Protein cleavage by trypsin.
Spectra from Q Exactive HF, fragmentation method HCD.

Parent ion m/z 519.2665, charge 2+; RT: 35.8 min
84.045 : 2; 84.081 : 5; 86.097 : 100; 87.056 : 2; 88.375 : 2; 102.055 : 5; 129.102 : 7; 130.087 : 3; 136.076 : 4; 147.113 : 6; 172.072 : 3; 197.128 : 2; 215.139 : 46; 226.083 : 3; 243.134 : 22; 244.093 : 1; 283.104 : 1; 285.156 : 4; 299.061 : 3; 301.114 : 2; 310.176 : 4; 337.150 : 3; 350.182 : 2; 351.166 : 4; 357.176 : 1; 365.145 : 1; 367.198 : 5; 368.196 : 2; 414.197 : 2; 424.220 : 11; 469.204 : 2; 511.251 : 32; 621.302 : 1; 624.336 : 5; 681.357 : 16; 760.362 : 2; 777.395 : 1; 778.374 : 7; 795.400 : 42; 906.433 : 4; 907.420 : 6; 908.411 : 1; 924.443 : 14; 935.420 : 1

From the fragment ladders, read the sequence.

With m/z 519.2665 and charge 2+, the precursor has a neutral mass of 1036.518 Da.

y ions in order from the C-terminus, measured from water plus a proton (19.018):
y1 147.113: +128.095 = K
y2 310.176: +163.063 = Y
y3 367.198: +57.022 = G
y4 424.220: +57.022 = G
y5 511.251: +87.031 = S
y6 624.336: +113.085 = L/I
y7 681.357: +57.021 = G
y8 795.400: +114.043 = N
y9 924.443: +129.043 = E
Going from the last y ion to the whole peptide (MH+): 113.08 = L/I

The b ions, taken from the N-terminus, build up from a proton (1.007):
b2 243.134: +242.127 = maybe E + L/I, or K + N; order not shown
b3 357.176: +114.042 = N
b4 414.197: +57.021 = G

Match: IENGISGGYK, calculated mass 1036.519 Da. The masses do not tell L from I, so that choice is not read from the ladders.

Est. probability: 99%
Ion assignments:
84.045: imm(E-H2O)
84.081: imm(K-NH3)
86.097: imm(L/I)
87.056: imm(N)
102.055: imm(E)
129.102: y1-H2O
130.087: y1-NH3
136.076: imm(Y)
147.113: y1
172.072: int. NG
215.139: a2
226.083: int. EN-H2O
243.134: b2
244.093: int. EN
283.104: int. ENG-H2O
285.156: int. NGI
301.114: int. ENG
310.176: y2
357.176: b3
365.145: int. SGGY
367.198: y3
414.197: b4
424.220: y4
511.251: y5
624.336: y6
681.357: y7
777.395: y8-H2O
778.374: y8-NH3
795.400: y8
906.433: y9-H2O
907.420: y9-NH3
924.443: y9